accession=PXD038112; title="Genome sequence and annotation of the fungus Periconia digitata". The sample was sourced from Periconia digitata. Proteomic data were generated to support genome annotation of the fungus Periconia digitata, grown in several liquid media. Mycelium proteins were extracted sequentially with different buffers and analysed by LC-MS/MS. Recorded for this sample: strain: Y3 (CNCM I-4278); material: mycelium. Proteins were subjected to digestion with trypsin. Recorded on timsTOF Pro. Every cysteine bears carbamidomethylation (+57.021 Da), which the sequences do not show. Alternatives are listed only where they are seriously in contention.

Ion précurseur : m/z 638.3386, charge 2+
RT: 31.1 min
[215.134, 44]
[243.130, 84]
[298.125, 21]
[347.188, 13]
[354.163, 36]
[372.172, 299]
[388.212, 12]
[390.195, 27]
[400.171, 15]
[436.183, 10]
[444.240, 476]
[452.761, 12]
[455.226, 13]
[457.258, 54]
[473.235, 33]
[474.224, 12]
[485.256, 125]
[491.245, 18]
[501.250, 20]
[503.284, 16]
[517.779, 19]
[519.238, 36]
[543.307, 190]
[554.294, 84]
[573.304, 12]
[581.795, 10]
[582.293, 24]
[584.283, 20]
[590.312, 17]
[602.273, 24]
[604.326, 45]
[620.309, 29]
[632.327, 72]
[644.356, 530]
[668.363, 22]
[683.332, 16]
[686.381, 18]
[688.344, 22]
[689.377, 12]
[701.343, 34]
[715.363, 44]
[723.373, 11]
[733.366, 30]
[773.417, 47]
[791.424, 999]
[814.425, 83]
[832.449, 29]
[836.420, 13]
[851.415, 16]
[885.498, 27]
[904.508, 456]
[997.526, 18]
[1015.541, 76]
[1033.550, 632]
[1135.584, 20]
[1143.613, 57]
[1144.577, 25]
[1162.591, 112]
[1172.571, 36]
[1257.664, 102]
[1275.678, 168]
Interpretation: LEELFTVPAEK [near certain, 99%]
Precursor mass error: -10.3 ppm | Share of listed intensity explained: 85% | Backbone bonds with an ion: 8 of 10 | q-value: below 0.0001 | Protein: Phosphotransferase (PDIGIT_LOCUS8557, A0A9W4UGF0) | Precursor neutral mass: 1274.663 Da
Annotated peaks: 347.188 = y3; 444.240 = y4; 543.307 = y5; 644.356 = y6; 791.424 = y7; 904.508 = y8; 452.761 = y8^2; 1033.550 = y9; 1162.591 = y10; 581.795 = y10^2; 243.130 = b2; 372.172 = b3; 485.256 = b4; 632.327 = b5; 733.366 = b6; 832.449 = b7; 773.417 = y7-H2O; 1015.541 = y9-H2O; 1144.577 = y10-H2O; 354.163 = b3-H2O; 715.363 = b6-H2O; 814.425 = b7-H2O; 215.134 = a2; 457.258 = a4; 604.326 = a5; 1275.678 = parent; 491.245 = ELFT internal; 519.238 = EELF internal